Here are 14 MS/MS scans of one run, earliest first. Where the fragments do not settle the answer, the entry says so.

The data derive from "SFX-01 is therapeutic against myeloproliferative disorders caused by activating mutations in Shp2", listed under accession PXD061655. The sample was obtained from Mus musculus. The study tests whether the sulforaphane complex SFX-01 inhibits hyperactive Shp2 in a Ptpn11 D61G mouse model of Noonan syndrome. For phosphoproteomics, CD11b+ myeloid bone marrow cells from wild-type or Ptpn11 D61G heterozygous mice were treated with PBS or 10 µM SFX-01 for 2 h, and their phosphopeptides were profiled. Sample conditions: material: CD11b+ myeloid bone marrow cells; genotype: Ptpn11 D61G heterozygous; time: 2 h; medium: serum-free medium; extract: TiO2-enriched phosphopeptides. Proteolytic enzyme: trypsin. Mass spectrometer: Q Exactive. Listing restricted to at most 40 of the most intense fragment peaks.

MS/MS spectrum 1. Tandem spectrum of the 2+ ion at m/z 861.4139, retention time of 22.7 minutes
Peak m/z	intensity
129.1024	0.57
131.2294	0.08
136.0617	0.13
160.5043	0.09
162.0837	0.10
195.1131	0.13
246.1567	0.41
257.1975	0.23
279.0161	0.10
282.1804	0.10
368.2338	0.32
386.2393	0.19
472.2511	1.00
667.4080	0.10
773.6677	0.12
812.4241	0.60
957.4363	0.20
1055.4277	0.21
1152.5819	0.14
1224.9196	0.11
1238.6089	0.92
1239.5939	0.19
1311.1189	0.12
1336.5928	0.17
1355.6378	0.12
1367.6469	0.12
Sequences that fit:
1. KKEPAISSQNS(+79.97)PEAR, probability 0.80
2. KKEPAISS(+79.97)QNSPEAR, probability 0.05
3. another sequence or form, probability 0.15
The site of the modification is ambiguous.
Protein: Transcription elongation factor A protein 1 (Tcea1, P10711)
Fragment annotation, assuming the first:
  246.1567 y2
  257.1975 b2
  282.1804 PAI internal
  368.2338 b3-H2O
  386.2393 b3
  472.2511 y4
  667.4080 b6
  812.4241 prec-H3PO4²⁺
  957.4363 y9-H3PO4
  1055.4277 y9
  1238.6089 y12-H3PO4
  1336.5928 y12
  1367.6469 y13-H3PO4

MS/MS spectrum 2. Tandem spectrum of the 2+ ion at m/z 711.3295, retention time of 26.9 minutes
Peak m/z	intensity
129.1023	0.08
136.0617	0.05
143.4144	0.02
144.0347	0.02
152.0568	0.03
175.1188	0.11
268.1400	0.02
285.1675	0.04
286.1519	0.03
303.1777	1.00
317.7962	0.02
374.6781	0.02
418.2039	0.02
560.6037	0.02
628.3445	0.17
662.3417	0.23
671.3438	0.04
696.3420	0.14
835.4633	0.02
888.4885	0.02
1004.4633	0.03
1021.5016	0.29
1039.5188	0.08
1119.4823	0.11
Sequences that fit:
1. AASSGPRS(+79.97)PLDQR, probability 0.80
2. AAS(+79.97)SGPRSPLDQR, probability 0.05
3. another sequence or form, probability 0.15
The site of the modification is ambiguous.
Protein: Chromodomain-helicase-DNA-binding protein 1 (Chd1, P40201)
Fragment annotation, assuming the first:
  175.1188 y1
  285.1675 y2-H2O
  286.1519 y2-NH3
  303.1777 y2
  418.2039 y3
  628.3445 y5
  662.3417 prec-H3PO4²⁺
  696.3420 b8-H3PO4
  1004.4633 b10
  1021.5016 b11-H3PO4
  1119.4823 b11

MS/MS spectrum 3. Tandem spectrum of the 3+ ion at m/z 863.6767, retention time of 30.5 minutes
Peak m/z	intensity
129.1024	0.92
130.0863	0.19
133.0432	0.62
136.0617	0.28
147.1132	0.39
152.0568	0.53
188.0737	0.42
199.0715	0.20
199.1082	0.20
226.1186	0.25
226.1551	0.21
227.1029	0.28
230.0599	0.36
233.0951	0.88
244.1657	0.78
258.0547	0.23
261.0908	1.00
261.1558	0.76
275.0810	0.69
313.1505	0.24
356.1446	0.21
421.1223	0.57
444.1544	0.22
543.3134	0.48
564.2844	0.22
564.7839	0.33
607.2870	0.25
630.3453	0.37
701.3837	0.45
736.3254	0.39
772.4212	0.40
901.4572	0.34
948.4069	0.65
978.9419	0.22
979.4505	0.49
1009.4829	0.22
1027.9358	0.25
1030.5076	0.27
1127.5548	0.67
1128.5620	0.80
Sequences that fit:
1. MEC(+57.02)NPSQVNGSRNS(+79.97)PDEC(+57.02)SVNK, probability 0.70
2. MEC(+57.02)NPSQVNGS(+79.97)RNSPDEC(+57.02)SVNK, probability 0.15
3. MEC(+57.02)NPS(+79.97)QVNGSRNSPDEC(+57.02)SVNK, probability 0.05
The site of the modification is ambiguous.
Protein: Transcriptional regulator ERG (Erg, P81270)
Fragment annotation, assuming the first:
  129.1024 y1-H2O
  130.0863 y1-NH3
  133.0432 immonium C(cam)
  147.1132 y1
  233.0951 a2
  261.0908 b2
  261.1558 y2
  313.1505 PSQ internal
  421.1223 b3
  607.2870 y5
  736.3254 y6
  948.4069 y8
  978.9419 y18-H3PO4²⁺
  979.4505 y18-H3PO4²⁺ iso1
  1027.9358 y18²⁺

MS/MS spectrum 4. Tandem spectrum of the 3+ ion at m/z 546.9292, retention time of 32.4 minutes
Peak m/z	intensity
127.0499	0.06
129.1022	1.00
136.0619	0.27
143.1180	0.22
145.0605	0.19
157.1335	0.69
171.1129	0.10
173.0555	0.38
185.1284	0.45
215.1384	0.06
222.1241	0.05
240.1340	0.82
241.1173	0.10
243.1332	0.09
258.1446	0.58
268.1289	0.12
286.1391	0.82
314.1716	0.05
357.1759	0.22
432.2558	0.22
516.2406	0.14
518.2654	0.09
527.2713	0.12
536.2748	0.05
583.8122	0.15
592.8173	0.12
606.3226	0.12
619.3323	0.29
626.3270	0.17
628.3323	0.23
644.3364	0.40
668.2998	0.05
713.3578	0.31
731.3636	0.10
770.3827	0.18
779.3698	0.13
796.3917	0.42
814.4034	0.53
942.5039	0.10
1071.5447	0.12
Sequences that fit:
1. DGLALEKTS(+79.97)PDREK, probability 0.90
2. DGLALEKT(+79.97)SPDREK, probability 0.05
The site of the modification is ambiguous.
Chemical formula: C65H112N19O28P; Protein: Arginine/serine-rich coiled-coil protein 2 (Rsrc2, S4R2L4); Stretches of unproven order: D1-G2, L5-S9, P10-D11, R12-K14
Fragment annotation, assuming the first:
  129.1022 y1-H2O
  143.1180 GL-CO internal
  145.0605 a2
  157.1335 LA-CO internal
  171.1129 GL internal
  173.0555 b2
  185.1284 LA internal
  215.1384 LE-CO internal
  243.1332 LE internal
  258.1446 a3
  268.1289 b3-H2O
  286.1391 b3
  314.1716 ALE internal
  357.1759 b4
  432.2558 y3
  536.2748 y9-H3PO4²⁺
  592.8173 y10-H3PO4²⁺
  626.3270 y5-H2O
  628.3323 y11-H3PO4²⁺
  644.3364 y5
  713.3578 y6-H3PO4
  814.4034 y7-H3PO4
  942.5039 y8-H3PO4
  1071.5447 y9-H3PO4

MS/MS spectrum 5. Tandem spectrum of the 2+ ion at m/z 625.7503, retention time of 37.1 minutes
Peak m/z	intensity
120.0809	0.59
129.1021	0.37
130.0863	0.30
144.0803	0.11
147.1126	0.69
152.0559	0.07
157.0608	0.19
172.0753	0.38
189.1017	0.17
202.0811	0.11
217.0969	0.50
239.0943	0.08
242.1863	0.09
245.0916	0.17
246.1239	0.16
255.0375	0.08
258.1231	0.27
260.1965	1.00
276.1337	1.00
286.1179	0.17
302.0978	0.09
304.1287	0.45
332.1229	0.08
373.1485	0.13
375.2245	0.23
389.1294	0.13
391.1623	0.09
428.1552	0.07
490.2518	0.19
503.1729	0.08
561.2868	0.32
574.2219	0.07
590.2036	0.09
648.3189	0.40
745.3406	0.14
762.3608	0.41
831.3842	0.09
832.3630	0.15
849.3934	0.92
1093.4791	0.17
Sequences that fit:
1. SS(+79.97)FSNSADDIK, probability 0.80
2. S(+79.97)SFSNSADDIK, probability 0.15
The site of the modification is ambiguous.
Protein: Chromobox protein homolog 5 (Cbx5, Q61686)
Fragment annotation, assuming the first:
  120.0809 immonium F
  129.1021 y1-H2O
  130.0863 y1-NH3
  147.1126 y1
  157.0608 b2-H3PO4
  202.0811 SN internal
  242.1863 y2-H2O
  255.0375 b2
  260.1965 y2
  302.0978 ADD internal
  304.1287 b3-H3PO4
  375.2245 y3
  389.1294 SADD internal
  391.1623 b4-H3PO4
  490.2518 y4
  561.2868 y5
  648.3189 y6
  745.3406 y7-NH3
  762.3608 y7
  831.3842 y8-H2O
  832.3630 y8-NH3
  849.3934 y8

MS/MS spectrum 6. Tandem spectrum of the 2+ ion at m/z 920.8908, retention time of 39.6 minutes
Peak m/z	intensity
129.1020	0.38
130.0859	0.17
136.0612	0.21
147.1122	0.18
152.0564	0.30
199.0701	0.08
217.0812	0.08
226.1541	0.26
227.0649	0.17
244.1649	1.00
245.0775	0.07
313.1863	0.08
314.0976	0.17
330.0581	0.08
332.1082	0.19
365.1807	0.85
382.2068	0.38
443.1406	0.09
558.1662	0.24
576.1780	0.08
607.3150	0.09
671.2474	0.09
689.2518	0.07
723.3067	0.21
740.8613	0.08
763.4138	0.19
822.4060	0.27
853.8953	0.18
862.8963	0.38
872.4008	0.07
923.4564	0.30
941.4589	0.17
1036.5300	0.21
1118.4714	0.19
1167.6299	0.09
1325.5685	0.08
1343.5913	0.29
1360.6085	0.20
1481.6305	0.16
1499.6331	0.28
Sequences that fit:
1. EDSEDLLC(+57.02)RPQSS(+79.97)PK, probability 0.95
Chemical formula: C71H118N21O32PS; Protein: Ligand dependent nuclear receptor corepressor (Lcor, A0A571BF12); Stretches of unproven order: E1-D2, E4-D5, L7-R9, P10-Q11, S12-S13
Fragment annotation:
  129.1020 y1-H2O
  130.0859 y1-NH3
  147.1122 y1
  217.0812 a2
  226.1541 y2-H2O
  227.0649 b2-H2O
  244.1649 y2
  245.0775 b2
  313.1863 y3-H3PO4
  314.0976 b3-H2O
  332.1082 b3
  443.1406 b4-H2O
  558.1662 b5-H2O
  576.1780 b5
  671.2474 b6-H2O
  689.2518 b6
  723.3067 y6
  941.4589 y8-H3PO4
  1118.4714 b9
  1167.6299 y10-H3PO4
  1325.5685 b11-H2O
  1343.5913 b11
  1499.6331 b13-H3PO4

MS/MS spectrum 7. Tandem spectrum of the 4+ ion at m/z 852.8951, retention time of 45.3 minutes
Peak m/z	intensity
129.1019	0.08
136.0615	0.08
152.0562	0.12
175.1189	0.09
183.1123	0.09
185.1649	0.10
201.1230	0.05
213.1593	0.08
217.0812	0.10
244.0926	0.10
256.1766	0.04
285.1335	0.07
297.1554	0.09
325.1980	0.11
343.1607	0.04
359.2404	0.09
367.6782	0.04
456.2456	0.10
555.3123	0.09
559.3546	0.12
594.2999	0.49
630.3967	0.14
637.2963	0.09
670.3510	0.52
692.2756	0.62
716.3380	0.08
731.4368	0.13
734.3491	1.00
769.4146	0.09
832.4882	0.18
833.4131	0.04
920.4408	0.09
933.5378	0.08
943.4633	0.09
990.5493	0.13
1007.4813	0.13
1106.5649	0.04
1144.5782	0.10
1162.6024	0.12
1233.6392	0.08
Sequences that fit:
1. RVS(+79.97)GPDPKPGSNC(+57.02)SPAQSALSEVSSVPTNGM(+15.99)AK, probability 0.90
Chemical formula: C136H227N42O54PS2; Protein: Ubiquitin-like modifier-activating enzyme 1 (Uba1, Q02053); Stretches of unproven order: R1-V2, S3-D6, P7-V23, T28-K33
Fragment annotation:
  129.1019 y1-H2O
  201.1230 y2-NH3
  217.0812 SE internal
  256.1766 b2
  297.1554 PAQ internal
  325.1980 b3-H3PO4
  367.6782 y7²⁺
  594.2999 b6-H3PO4
  637.2963 y6
  670.3510 y7-CH4SO
  692.2756 b6
  716.3380 y7-H2O
  734.3491 y7
  769.4146 y8-CH4SO
  833.4131 y8
  920.4408 y9
  1007.4813 y10

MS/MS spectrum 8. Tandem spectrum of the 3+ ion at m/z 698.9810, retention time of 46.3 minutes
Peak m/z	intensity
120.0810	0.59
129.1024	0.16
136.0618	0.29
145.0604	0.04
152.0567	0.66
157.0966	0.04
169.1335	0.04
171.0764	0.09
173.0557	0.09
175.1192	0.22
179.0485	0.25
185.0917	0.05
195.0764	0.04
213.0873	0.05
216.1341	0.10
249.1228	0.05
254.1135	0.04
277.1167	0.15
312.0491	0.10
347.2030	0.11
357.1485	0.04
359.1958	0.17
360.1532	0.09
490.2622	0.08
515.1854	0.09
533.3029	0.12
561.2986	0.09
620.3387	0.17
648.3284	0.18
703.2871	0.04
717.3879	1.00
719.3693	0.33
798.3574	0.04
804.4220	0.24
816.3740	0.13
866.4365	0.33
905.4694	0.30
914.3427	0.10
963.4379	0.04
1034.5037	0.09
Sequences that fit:
1. SKSDS(+79.97)DTLFETSPSSVATR, probability 0.45
2. SKS(+79.97)DSDTLFETSPSSVATR, probability 0.35
3. SKSDSDT(+79.97)LFETSPSSVATR, probability 0.15
The site of the modification is ambiguous.
Protein: DNA (cytosine-5)-methyltransferase (Dnmt1, Q3UHZ3)
Fragment annotation, assuming the first:
  120.0810 immonium F
  157.0966 SP-CO internal
  175.1192 y1
  185.0917 SP internal
  216.1341 b2
  249.1228 FE-CO internal
  277.1167 FE internal
  347.2030 y3
  359.1958 y7²⁺
  533.3029 y5
  620.3387 y6
  703.2871 b7-H3PO4
  717.3879 y7
  804.4220 y8
  816.3740 b8-H3PO4
  905.4694 y9
  914.3427 b8
  963.4379 b9-H3PO4
  1034.5037 y10

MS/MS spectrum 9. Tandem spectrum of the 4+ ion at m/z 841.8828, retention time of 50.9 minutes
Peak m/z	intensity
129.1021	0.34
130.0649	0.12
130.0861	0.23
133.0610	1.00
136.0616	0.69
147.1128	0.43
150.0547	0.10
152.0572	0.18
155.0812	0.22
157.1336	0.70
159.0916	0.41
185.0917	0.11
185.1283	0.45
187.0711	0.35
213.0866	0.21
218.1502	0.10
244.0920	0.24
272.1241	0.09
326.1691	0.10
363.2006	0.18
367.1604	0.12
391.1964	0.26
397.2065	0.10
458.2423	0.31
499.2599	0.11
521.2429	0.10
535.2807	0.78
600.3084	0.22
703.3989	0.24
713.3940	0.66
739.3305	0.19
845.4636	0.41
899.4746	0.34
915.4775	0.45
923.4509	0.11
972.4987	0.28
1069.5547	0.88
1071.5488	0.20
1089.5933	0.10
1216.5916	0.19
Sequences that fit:
1. ALETMAEQTTDVVHS(+79.97)PSTDTTPGPDTEAALAK, probability 0.30
2. ALETMAEQTTDVVHSPS(+79.97)TDTTPGPDTEAALAK, probability 0.05
3. another sequence or form, probability 0.65
The site of the modification is ambiguous.
Fragment annotation, assuming the first:
  129.1021 y1-H2O
  130.0861 y1-NH3
  147.1128 y1
  155.0812 PG internal
  157.1336 a2
  185.0917 PS internal
  185.1283 b2
  213.0866 PD internal
  218.1502 y2
  272.1241 EAA internal
  367.1604 PGPD internal
  397.2065 b4-H2O
  458.2423 y9²⁺
  535.2807 y11²⁺
  703.3989 y7
  915.4775 y9
  972.4987 y10
  1069.5547 y11

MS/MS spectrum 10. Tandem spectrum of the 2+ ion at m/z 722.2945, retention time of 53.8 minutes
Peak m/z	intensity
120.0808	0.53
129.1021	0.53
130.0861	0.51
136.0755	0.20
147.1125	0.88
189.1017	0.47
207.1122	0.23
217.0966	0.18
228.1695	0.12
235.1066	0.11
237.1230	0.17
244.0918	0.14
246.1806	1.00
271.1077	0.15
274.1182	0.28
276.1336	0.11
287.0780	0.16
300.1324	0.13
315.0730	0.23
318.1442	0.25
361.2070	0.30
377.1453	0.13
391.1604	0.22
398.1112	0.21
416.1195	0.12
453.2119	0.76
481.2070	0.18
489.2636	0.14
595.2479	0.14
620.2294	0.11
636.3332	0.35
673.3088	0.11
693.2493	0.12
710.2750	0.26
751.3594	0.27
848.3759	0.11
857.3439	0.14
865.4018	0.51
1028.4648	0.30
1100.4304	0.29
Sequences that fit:
1. S(+79.97)FTYNDFQDVK, probability 0.98
Chemical formula: C62H87N14O24P; Protein: Regulator of G-protein signaling 18 (Rgs18, Q99PG4); Stretches of unproven order: S1-F2
Fragment annotation:
  120.0808 immonium F
  129.1021 y1-H2O
  130.0861 y1-NH3
  136.0755 immonium Y
  147.1125 y1
  217.0966 b2-H3PO4
  228.1695 y2-H2O
  244.0918 QD internal
  246.1806 y2
  276.1336 FQ internal
  287.0780 a2
  315.0730 b2
  318.1442 b3-H3PO4
  361.2070 y3
  377.1453 NDF internal
  391.1604 DFQ internal
  398.1112 b3-H2O
  416.1195 b3
  481.2070 b4-H3PO4
  489.2636 y4
  595.2479 b5-H3PO4
  636.3332 y5
  673.3088 prec-H3PO4²⁺
  710.2750 b6-H3PO4
  751.3594 y6
  848.3759 y7-NH3
  857.3439 b7-H3PO4
  865.4018 y7
  1028.4648 y8
  1100.4304 b9-H3PO4

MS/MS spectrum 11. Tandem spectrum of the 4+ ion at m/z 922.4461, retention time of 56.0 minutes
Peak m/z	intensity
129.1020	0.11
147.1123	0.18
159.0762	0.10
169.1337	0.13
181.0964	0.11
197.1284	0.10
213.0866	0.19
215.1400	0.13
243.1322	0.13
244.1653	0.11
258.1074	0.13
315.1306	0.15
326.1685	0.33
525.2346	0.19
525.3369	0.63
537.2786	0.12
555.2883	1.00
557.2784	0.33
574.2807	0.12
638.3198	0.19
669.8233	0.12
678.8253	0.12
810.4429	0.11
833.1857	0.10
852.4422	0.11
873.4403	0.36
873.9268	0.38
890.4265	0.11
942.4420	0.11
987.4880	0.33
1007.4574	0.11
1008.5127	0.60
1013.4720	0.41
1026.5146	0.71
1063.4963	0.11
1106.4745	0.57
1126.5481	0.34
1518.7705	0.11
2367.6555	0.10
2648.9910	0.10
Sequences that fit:
1. ANQSRPNSSALETLGGEALTNGGLELPSSVT(+79.97)PSHSK, probability 0.70
2. ANQSRPNSSALETLGGEALTNGGLELPSSVTPS(+79.97)HSK, probability 0.05
3. ANQSRPNSSALETLGGEALTNGGLELPSS(+79.97)VTPSHSK, probability 0.05
4. another sequence or form, probability 0.20
The site of the modification is ambiguous.
Protein: Serine/threonine-protein kinase 10 (Stk10, O55098)
Fragment annotation, assuming the first:
  129.1020 y1-H2O
  147.1123 y1
  159.0762 SA internal
  197.1284 TL-H2O internal
  215.1400 TL internal
  243.1322 LE internal
  258.1074 GEA internal
  315.1306 GGEA internal
  537.2786 y5-H2O
  555.2883 y5
  557.2784 b5
  638.3198 y6-H3PO4
  669.8233 b13-H2O²⁺
  678.8253 b13²⁺
  942.4420 b9
  1008.5127 y10-H3PO4
  1013.4720 b10
  1106.4745 y10
  1126.5481 b11

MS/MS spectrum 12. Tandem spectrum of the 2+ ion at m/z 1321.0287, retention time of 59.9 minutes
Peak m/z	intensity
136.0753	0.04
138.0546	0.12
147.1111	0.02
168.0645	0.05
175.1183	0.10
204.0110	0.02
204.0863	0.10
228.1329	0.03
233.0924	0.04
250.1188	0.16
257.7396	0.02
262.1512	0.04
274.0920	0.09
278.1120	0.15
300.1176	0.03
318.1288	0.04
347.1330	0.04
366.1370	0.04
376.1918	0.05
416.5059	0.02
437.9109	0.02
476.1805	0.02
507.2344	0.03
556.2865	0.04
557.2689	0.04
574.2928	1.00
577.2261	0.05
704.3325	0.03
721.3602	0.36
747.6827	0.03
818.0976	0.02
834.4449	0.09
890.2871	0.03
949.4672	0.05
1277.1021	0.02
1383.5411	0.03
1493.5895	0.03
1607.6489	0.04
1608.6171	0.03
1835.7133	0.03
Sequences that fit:
1. NYSETIEVDDS(+79.97)DEDDIFPTNSR, probability 0.40
2. NYS(+79.97)ETIEVDDSDEDDIFPTNSR, probability 0.25
3. NYSET(+79.97)IEVDDSDEDDIFPTNSR, probability 0.20
The site of the modification is ambiguous.
Protein: Double-strand break repair protein MRE11 (Mre11, Q61216)
Fragment annotation, assuming the first:
  136.0753 immonium Y
  175.1183 y1
  250.1188 a2
  262.1512 y2
  278.1120 b2
  300.1176 SET-H2O internal
  318.1288 SET internal
  347.1330 b3-H2O
  376.1918 y3
  476.1805 b4-H2O
  556.2865 y5-H2O
  557.2689 y5-NH3
  574.2928 y5
  577.2261 b5-H2O
  704.3325 y6-NH3
  721.3602 y6
  834.4449 y7
  949.4672 y8
  1607.6489 y14-H3PO4

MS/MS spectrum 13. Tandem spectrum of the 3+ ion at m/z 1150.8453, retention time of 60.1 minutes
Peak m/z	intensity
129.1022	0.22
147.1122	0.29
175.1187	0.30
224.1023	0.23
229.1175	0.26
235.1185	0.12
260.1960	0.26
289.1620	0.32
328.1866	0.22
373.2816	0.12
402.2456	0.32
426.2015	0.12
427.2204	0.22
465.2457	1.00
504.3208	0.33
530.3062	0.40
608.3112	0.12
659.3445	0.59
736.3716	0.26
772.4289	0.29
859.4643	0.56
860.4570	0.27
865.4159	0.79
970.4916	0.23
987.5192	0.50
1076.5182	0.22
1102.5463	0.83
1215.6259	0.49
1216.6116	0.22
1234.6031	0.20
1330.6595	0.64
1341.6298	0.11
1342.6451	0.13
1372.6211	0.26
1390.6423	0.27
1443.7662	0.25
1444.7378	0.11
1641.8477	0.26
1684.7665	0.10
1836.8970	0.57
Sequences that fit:
1. VTNGVHQEPNTGSS(+79.97)PGS(+79.97)PTLDIDQSIEQLNR, probability 0.65
2. VTNGVHQEPNTGS(+79.97)SPGS(+79.97)PTLDIDQSIEQLNR, probability 0.20
3. VTNGVHQEPNT(+79.97)GSSPGS(+79.97)PTLDIDQSIEQLNR, probability 0.05
The site of the modification is ambiguous.
Protein: Tensin-3 (Tns3, Q5SSZ5)
Fragment annotation, assuming the first:
  175.1187 y1
  229.1175 LD internal
  289.1620 y2
  402.2456 y3
  427.2204 PTLD internal
  530.3062 y4
  608.3112 b6
  659.3445 y5
  736.3716 b7
  772.4289 y6
  859.4643 y7
  865.4159 b8
  970.4916 y8-NH3
  987.5192 y8
  1076.5182 b10
  1102.5463 y9
  1215.6259 y10
  1330.6595 y11
  1390.6423 b14-H3PO4
  1641.8477 y14

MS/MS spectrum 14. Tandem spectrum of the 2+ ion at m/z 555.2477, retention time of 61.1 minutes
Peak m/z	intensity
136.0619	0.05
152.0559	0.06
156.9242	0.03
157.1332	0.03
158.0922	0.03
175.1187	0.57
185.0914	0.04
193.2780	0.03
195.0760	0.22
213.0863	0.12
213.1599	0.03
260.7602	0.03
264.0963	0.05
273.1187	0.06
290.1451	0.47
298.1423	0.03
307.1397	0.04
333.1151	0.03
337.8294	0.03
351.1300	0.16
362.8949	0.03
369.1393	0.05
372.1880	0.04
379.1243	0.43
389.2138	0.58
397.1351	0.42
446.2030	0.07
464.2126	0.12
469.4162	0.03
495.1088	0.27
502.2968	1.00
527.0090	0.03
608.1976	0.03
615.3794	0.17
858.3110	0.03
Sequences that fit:
1. (-17.03)-QTS(+79.97)DILVDR, probability 0.98
Chemical formula: C43H73N12O20P; Protein: PAS domain-containing serine/threonine-protein kinase (Pask, Q8CEE6); Stretches of unproven order: Q1-T2, S3-D4
Fragment annotation:
  158.0922 y1-NH3
  175.1187 y1
  185.0914 a2
  195.0760 b2-H2O
  213.0863 b2
  213.1599 LV internal
  273.1187 y2-NH3
  290.1451 y2
  372.1880 y3-NH3
  389.2138 y3
  397.1351 b4-H3PO4
  495.1088 b4
  502.2968 y4
  608.1976 b5
  615.3794 y5